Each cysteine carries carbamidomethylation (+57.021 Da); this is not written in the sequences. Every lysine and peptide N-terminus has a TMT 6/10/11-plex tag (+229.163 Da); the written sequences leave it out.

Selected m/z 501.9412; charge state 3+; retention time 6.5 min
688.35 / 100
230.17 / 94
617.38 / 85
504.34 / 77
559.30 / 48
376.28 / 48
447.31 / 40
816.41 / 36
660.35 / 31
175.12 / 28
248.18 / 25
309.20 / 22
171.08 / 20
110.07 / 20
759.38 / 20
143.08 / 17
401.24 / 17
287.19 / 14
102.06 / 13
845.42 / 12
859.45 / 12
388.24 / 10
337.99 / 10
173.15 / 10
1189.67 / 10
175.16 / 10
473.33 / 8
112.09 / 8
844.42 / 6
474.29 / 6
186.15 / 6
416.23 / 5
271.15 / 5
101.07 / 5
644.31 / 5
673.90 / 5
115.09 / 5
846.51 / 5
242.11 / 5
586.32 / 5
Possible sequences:
* GNTGEAGAP[+15.9949]GAK: 90%
Modifications: oxidation on P9 | Elemental formula: C57[13C]8H108N16[15N]2O22 | Calculated mass: 1502.8095 Da | Share of listed intensity explained: 76% | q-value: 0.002 | Protein match: Chihuahua (col1a1a, Q6U1J5) | Species: Danio rerio | Precursor neutral mass: 1502.802 Da
Labelled peaks: imm(E) at 102.06, internal P[+15.9949]G-CO at 143.08, internal P[+15.9949]G at 171.08, intact tag at 230.17, internal GAP[+15.9949] at 242.11, b1 at 287.19, y4^2+ at 309.20, y1 at 376.28, b2 at 401.24, y2 at 447.31, a3 at 474.29, y3 at 504.34, b4 at 559.30, y4 at 617.38, a5 at 660.35, b5 at 688.35, b6 at 759.38, b7 at 816.41

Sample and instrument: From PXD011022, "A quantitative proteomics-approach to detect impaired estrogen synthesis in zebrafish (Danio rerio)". Taxonomy: Danio rerio. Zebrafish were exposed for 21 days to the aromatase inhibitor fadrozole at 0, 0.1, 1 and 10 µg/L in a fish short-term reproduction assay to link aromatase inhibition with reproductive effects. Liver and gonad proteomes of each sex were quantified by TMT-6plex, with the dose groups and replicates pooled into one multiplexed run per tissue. Digestion enzyme: trypsin. Mass spectrometer: Q Exactive.